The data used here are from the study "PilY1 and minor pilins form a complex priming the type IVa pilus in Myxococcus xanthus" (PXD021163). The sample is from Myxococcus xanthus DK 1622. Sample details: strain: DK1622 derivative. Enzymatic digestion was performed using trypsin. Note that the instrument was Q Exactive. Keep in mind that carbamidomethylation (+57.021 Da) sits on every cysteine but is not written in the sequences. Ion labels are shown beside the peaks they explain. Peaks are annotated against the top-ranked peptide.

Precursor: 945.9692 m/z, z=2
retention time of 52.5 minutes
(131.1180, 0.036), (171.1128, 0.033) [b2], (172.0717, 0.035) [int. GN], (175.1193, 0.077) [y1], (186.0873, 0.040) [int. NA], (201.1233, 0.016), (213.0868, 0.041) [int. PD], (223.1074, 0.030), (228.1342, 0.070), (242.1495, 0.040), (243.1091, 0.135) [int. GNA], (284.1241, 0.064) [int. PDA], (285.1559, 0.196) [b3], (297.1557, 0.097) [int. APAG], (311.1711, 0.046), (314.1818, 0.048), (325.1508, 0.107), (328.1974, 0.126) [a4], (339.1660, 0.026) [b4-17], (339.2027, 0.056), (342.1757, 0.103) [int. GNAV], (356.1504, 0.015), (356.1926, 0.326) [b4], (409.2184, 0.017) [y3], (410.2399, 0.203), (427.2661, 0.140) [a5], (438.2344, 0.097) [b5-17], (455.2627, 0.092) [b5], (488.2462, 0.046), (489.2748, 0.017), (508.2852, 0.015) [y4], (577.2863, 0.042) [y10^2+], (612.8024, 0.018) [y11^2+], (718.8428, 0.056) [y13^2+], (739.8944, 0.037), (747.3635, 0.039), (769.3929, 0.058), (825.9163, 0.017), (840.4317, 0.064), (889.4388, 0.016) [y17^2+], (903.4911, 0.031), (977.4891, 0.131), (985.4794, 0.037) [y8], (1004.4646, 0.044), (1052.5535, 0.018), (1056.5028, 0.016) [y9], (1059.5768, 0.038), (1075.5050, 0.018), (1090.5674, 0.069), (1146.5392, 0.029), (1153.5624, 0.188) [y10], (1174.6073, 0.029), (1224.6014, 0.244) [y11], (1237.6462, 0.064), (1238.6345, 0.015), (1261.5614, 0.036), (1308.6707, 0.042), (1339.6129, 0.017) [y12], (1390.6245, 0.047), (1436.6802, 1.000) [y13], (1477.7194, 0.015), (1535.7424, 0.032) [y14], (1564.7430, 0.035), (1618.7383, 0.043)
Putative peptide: LGNAVPDAPAGYQEVYAR
ID confidence: firm, 99%
Other candidates: n/a
Molecular formula: C84H127N23O27
Theoretical neutral mass: 1889.9272 Da
Error: -1.8 ppm
Bond coverage: 13 of 17
Protein: DUF4340 domain-containing protein (MXAN_0446, Q1DF57)
Residues: 420-437
Organism: Myxococcus xanthus
Precursor neutral mass: 1889.924 Da